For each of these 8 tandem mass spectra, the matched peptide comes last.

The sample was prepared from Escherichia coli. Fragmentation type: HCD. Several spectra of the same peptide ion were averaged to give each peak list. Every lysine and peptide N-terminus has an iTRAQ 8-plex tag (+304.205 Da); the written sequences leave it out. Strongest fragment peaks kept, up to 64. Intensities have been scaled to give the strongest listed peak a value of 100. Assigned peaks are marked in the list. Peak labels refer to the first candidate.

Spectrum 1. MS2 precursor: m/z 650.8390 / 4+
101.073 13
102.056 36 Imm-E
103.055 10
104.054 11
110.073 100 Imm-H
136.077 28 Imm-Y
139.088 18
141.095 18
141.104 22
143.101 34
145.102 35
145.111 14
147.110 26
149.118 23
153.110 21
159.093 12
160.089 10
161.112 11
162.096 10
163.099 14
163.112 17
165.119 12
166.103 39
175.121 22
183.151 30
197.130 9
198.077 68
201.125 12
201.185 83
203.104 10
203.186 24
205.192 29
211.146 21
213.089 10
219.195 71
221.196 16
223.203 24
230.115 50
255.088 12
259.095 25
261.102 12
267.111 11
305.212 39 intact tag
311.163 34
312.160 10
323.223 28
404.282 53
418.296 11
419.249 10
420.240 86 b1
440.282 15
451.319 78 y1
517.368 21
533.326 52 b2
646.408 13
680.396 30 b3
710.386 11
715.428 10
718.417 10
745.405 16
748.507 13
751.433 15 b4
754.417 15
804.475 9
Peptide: DIFAPLIDEHAYSDEEK - fairly confident, 90%
Monoisotopic mass: 2599.3267 Da
Taxon: Escherichia coli

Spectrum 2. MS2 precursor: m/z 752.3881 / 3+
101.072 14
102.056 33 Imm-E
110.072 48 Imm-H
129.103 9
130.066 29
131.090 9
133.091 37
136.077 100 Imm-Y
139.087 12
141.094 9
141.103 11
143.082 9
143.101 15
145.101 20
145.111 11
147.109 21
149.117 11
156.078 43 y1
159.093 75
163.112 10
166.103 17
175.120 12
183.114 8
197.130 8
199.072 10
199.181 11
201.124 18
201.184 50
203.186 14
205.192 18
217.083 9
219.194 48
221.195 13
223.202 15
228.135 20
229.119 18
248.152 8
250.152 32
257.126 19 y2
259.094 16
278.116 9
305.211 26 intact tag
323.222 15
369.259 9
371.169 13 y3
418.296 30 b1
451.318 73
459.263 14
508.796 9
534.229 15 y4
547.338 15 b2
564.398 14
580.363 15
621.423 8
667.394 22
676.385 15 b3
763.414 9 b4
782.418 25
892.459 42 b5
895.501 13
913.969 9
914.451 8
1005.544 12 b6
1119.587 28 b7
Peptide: IEESEINYLLNVYNTH - confident, 99%
Monoisotopic mass: 2254.1424 Da
Taxon: Escherichia coli

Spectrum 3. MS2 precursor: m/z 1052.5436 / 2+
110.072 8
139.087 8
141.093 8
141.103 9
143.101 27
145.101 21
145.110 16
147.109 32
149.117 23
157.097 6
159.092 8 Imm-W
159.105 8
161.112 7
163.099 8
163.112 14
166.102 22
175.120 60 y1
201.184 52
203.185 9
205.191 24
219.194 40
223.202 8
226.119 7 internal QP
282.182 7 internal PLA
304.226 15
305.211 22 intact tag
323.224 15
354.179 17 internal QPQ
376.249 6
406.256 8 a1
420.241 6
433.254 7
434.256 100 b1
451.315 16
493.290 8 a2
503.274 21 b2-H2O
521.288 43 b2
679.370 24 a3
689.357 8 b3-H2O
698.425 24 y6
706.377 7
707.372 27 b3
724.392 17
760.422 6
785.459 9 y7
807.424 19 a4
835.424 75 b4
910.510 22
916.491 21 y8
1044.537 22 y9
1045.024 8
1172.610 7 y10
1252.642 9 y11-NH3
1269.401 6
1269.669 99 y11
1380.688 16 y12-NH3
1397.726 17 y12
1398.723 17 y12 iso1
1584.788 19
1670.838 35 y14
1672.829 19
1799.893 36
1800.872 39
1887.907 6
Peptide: ESWQPQQMSPLALER - confident, 99%
Monoisotopic mass: 2103.0726 Da
Taxon: Escherichia coli

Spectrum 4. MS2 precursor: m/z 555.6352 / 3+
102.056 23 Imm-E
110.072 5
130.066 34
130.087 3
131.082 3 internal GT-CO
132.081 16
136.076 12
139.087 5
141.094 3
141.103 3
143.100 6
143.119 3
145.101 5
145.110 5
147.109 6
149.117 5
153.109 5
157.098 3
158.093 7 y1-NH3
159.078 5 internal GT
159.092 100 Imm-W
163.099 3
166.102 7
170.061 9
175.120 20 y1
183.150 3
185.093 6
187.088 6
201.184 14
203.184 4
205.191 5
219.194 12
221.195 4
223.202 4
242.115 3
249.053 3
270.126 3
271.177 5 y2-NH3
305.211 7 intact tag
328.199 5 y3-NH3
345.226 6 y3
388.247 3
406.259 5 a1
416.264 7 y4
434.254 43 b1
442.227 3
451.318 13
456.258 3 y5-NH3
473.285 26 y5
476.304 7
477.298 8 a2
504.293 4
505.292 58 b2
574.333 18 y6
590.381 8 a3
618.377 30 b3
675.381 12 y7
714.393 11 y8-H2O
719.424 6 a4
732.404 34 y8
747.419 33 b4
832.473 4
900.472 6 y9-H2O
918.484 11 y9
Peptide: EALEWGTTGAGLR - confident, 99%
Monoisotopic mass: 1663.8836 Da
Taxon: Escherichia coli

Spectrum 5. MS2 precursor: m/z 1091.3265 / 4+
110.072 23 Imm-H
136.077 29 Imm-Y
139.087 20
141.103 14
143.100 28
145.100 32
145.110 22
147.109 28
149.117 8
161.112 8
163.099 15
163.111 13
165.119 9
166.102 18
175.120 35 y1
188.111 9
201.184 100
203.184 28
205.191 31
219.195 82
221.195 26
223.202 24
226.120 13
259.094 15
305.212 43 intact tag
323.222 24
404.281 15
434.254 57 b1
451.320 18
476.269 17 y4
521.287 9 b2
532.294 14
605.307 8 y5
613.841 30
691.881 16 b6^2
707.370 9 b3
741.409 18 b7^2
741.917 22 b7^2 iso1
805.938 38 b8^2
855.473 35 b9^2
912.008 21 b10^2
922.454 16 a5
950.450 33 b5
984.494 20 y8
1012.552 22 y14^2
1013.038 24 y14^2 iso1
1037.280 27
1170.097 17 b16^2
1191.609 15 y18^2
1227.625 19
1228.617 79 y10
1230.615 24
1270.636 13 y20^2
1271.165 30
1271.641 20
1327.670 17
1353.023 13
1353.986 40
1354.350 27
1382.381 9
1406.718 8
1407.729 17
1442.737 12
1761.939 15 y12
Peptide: ESWQDKVEVLSAGADDYVTKPFHIEEVMAR - confident, 99%
Monoisotopic mass: 4361.2770 Da
Taxon: Escherichia coli

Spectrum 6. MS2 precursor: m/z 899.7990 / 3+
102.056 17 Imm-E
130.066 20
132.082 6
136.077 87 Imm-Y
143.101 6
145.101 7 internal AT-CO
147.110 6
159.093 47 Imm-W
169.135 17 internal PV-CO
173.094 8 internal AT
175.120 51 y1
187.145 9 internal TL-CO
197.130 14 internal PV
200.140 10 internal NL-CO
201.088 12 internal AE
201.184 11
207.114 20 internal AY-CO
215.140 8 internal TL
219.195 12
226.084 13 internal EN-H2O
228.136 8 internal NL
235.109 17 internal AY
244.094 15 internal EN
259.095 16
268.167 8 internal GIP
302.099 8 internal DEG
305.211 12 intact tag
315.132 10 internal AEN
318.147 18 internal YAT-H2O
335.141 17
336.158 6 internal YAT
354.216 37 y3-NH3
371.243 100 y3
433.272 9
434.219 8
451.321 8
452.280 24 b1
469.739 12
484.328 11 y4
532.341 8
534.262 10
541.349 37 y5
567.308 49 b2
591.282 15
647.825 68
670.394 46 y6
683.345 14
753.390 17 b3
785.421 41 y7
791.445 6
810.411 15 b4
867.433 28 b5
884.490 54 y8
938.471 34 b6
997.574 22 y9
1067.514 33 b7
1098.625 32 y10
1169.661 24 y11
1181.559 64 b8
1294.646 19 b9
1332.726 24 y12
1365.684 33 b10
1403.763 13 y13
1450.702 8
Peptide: FDWGGAENLAYATLVDEGIPVR - confident, 99%
Monoisotopic mass: 2696.3753 Da
Taxon: Escherichia coli

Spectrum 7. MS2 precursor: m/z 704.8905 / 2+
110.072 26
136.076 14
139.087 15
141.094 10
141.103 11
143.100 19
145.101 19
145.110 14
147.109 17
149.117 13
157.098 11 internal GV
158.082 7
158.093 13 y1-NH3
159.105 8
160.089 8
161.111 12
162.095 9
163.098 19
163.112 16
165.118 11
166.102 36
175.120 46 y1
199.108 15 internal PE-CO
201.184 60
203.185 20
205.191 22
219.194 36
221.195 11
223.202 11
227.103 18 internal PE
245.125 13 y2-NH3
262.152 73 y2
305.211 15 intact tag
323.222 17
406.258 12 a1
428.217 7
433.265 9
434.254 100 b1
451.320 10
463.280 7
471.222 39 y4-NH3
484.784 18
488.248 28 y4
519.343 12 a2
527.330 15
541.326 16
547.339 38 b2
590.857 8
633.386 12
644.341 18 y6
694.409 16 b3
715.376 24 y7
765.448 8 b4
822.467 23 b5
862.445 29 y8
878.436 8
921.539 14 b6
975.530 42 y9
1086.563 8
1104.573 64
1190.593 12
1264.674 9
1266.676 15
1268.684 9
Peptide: ELFAGVPESR - confident, 99%
Monoisotopic mass: 1407.7665 Da
Taxon: Escherichia coli

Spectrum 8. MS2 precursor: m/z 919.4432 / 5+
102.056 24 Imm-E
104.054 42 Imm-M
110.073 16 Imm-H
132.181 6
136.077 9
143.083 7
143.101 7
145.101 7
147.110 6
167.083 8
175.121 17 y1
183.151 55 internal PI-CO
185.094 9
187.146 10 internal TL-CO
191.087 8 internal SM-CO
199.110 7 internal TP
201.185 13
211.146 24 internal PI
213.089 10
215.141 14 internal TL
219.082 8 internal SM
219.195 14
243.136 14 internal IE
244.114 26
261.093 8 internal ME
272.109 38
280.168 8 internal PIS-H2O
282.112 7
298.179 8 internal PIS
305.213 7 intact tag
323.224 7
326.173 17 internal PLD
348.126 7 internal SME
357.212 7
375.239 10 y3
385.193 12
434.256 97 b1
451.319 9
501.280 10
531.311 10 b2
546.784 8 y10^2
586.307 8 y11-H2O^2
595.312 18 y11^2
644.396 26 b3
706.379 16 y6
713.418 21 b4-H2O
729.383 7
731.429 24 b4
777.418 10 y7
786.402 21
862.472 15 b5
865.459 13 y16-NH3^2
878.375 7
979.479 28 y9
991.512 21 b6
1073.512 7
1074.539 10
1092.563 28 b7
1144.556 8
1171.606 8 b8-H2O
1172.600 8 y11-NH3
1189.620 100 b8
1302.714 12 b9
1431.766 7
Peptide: EPISMETPIGDDEDSHLGDFIEDTTLELPLDSATTESLR - fairly confident, 90%
Monoisotopic mass: 4592.1794 Da
Taxon: Escherichia coli